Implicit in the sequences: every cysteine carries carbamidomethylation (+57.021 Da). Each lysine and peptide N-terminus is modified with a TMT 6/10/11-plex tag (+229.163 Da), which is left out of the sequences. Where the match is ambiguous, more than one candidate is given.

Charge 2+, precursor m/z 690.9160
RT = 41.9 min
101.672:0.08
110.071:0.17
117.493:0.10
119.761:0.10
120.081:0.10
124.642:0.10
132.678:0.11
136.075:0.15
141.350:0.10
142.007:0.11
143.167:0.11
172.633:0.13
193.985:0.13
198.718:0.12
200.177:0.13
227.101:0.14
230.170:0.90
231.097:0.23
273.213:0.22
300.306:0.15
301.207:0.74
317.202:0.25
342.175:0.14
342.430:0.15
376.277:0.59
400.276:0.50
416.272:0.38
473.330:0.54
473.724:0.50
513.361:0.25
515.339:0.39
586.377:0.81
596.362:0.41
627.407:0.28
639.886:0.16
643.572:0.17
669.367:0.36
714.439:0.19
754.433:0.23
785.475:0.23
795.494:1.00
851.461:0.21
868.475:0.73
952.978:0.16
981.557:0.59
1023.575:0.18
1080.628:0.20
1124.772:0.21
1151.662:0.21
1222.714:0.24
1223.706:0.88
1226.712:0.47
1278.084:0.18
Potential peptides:
- AVINSAGYK (0.99)
Calculated mass: 1379.8178 Da | Share of listed intensity explained: 39% | Bond coverage: 7 of 8 | Organism: Felis catus | Residues whose order the peaks leave open: G7-Y8
Matched peaks: cleaved tag = 230.170, b1 = 301.207, y6 = 868.475, y1 = 376.277, y7 = 981.557, b2 = 400.276, y3 = 596.362, b4 = 627.407, b3 = 513.361, y5 = 754.433, b6 = 785.475, a1 = 273.213, y8 = 1080.628, b5 = 714.439, imm(Y) = 136.075

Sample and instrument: The sample was sourced from Felis catus. Experimental condition: material: kidney medulla. The proteins underwent trypsin digestion. Measured on Orbitrap Fusion Lumos.